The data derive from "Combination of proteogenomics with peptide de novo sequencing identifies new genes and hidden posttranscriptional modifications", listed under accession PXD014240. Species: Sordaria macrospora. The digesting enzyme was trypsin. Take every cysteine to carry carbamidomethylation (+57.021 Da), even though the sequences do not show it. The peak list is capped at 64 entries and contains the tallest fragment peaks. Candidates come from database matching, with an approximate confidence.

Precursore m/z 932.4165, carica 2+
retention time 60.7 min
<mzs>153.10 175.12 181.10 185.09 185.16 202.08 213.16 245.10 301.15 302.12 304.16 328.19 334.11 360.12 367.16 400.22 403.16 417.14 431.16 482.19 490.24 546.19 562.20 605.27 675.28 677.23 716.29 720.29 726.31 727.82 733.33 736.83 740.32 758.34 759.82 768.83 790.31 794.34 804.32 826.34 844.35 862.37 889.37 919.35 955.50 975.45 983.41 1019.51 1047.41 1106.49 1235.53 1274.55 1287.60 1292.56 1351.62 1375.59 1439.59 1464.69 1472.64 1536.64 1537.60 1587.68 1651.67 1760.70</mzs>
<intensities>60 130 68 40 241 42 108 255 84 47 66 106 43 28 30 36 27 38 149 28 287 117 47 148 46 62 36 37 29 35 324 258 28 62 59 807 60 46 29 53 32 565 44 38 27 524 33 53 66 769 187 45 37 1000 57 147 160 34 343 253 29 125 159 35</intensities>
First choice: IVDPM(ox)GEMLEQDWER [almost certain]
Modified residues: oxidation on M5; Matched intensity: 87%; Protein's organism: Sordaria macrospora; Measured neutral mass: 1862.818 Da; Order taken from the database: I1-V2
Peaks accounted for: y(1) +R (175.12), y(2) +E (304.16), y(3) +W (490.24), y(4) +D (605.27), y(5) +Q (733.33), y(6) +E (862.37), y(7) +L (975.45), y(8) +M (1106.49), y(9) +E (1235.53), y(10) +G (1292.56), y(11) +M(ox) (1439.59), y(11) 2+ (720.29), y(12) +P (1536.64), y(12) 2+ (768.83), y(13) +D (1651.67), y(13) 2+ (826.34), b(2) +IV (213.16), b(3) +D (328.19), b(7) (758.34), b(8) +M (889.37), y(5)-NH3 (716.29), y(6)-H2O (844.35), y(10)-H2O (1274.55), y(11)-CH4SO (1375.59), y(12)-CH4SO (1472.64), y(12)-CH4SO 2+ (736.83), y(12)-H2O 2+ (759.82), y(13)-CH4SO (1587.68), y(13)-CH4SO 2+ (794.34), b(7)-H2O (740.32), a(2) (185.16), int. PM(ox) (245.10), int. DW (302.12), int. M(ox)GE (334.11), int. DPM(ox) (360.12), int. DPM(ox)G (417.14), int. DWE (431.16), int. PM(ox)GEM (562.20), int. PM(ox)GEML (675.28)